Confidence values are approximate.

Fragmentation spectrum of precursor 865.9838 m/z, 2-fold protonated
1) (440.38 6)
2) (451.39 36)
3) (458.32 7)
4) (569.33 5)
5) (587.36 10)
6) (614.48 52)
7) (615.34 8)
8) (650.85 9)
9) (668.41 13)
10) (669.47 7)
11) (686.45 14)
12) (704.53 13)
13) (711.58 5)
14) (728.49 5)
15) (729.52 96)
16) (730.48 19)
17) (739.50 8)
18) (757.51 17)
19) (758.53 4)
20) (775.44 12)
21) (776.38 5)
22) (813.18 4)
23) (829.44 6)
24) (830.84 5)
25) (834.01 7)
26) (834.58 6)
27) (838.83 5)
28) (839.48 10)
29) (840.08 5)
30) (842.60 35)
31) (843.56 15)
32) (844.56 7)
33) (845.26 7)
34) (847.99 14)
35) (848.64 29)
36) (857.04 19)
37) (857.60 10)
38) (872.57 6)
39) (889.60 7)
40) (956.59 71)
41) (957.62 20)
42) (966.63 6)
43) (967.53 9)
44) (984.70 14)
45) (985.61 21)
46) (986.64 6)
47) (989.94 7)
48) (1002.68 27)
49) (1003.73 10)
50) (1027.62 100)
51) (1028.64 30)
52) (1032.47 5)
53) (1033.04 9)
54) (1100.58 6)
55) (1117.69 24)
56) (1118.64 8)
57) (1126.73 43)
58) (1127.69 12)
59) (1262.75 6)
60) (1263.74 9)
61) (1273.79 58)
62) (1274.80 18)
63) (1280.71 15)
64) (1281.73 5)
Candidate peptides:
1. LGSTVFVANLDYK[TMTpro] 99%
Molecular formula: C74[13C]7H128N16[15N]2O23
Calculated mass: 1729.9575 Da
Precursor error: -2.6 ppm
Matched intensity: 81%
Bond coverage: 8 of 12
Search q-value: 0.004
Observed mass: 1729.953 Da
Order not shown by the fragments: L1-V5
Annotated peaks: b5-H2O at 440.38, y1 at 451.39, b5 at 458.32, b6-H2O at 587.36, y2 at 614.48, y2 iso1 at 615.34, b7-H2O at 686.45, b7 at 704.53, y3 at 729.52, y3 iso1 at 730.48, b8-H2O at 757.51, b8 at 775.44, b8 iso1 at 776.38, y4 at 842.60, y4 iso1 at 843.56, precursor-H2O²⁺ at 857.04, b9-NH3 at 872.57, b9 at 889.60, y5 at 956.59, y5 iso1 at 957.62, b10-H2O at 984.70, b10-NH3 at 985.61, b10-NH3 iso1 at 986.64, b10 at 1002.68, b10 iso1 at 1003.73, y6 at 1027.62, y6 iso1 at 1028.64, b11-NH3 at 1100.58, b11 at 1117.69, b11 iso1 at 1118.64, y7 at 1126.73, y7 iso1 at 1127.69, b12-H2O at 1262.75, b12-NH3 at 1263.74, y8 at 1273.79, y8 iso1 at 1274.80, b12 at 1280.71, b12 iso1 at 1281.73

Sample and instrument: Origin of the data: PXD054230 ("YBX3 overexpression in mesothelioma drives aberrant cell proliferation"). The sample originates from Homo sapiens. Protein digestion was performed with trypsin. Note that the data were acquired on Orbitrap Fusion Lumos with CID fragmentation. Low-resolution MS/MS; allow 0.5 m/z on fragment masses.